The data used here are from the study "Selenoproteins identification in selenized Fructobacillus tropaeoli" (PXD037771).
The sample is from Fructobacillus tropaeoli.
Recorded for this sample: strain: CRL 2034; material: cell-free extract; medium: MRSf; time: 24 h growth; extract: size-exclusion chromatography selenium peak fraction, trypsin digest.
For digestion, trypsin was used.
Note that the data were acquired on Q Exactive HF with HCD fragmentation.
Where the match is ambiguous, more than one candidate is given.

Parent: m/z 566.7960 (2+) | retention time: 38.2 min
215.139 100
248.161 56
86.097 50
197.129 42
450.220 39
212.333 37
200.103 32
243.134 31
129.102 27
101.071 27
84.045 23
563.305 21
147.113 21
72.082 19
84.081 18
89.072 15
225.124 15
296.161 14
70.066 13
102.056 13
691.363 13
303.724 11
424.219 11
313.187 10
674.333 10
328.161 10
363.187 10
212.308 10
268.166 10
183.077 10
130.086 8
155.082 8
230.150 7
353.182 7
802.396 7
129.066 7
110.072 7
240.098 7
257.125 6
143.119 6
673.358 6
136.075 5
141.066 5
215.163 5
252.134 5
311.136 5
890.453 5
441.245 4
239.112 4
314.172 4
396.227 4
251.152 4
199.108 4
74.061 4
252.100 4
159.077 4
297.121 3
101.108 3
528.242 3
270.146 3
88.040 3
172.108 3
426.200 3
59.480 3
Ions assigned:
y1 +K	147.113
y2 +T	248.161
y3 +D	363.187
y4 +S	450.220
y5 +L	563.305
y6 +Q	691.363
y8 +AQ	890.453
b2 +EL	243.134
b3 +A	314.172
y1-H2O	129.102
y1-NH3	130.086
y2-H2O	230.150
y6-H2O	673.358
y6-NH3	674.333
y7-NH3	802.396
b2-H2O	225.124
b3-H2O	296.161
b4-H2O	424.219
a1	102.056
a2	215.139
int. AQ-CO	172.108
int. AQ	200.103
int. QQ	257.125
int. LAQ	313.187
int. AQQ	328.161
int. LAQQ	441.245
T immonium	74.061
E-H2O immonium	84.045
K-NH3 immonium	84.081
L/I immonium	86.097
D immonium	88.040
Q immonium	101.071
K immonium	101.108
Leading candidate: ELAQQLSDTK 99%
Formula: C47H81N13O19
Error: +0.2 ppm
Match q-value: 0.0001
Measured neutral mass: 1131.577 Da
Order not shown by the fragments: E1-L2